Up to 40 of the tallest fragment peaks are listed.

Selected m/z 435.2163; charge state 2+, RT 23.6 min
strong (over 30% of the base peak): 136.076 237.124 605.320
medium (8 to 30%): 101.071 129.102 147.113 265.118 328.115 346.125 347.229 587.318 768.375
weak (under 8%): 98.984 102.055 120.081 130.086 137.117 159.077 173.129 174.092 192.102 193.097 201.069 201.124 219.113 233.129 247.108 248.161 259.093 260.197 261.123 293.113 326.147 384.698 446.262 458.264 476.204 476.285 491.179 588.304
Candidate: TYEESIK (secure, 99%)
Mass error: +0.3 ppm
Matched intensity: 77%
Bonds covered: 5 of 6
Protein match: Sentrin-specific protease 6 (SENP6, Q9GZR1)
Neutral mass: 868.418 Da
Explained peaks:
147.113 y1
260.197 y2
347.229 y3
605.320 y5
768.375 y6
265.118 b2
129.102 y1-H2O
130.086 y1-NH3
458.264 y4-H2O
247.108 b2-H2O
237.124 a2
173.129 int. SI-CO
201.124 int. SI
259.093 int. EE
293.113 int. YE
328.115 int. EES-H2O
346.125 int. EES
102.055 imm. E
136.076 imm. Y

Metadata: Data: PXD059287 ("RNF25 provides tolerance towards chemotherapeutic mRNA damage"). The sample derives from Homo sapiens. Conditions of this sample: strain: HAP1; material: cells; dose: 5 µM; time: 4 hours; extract: diGly (ubiquitin remnant) peptide enrichment. Proteolysis was carried out with trypsin. Fragmentation by HCD; spectra measured on Q Exactive Plus.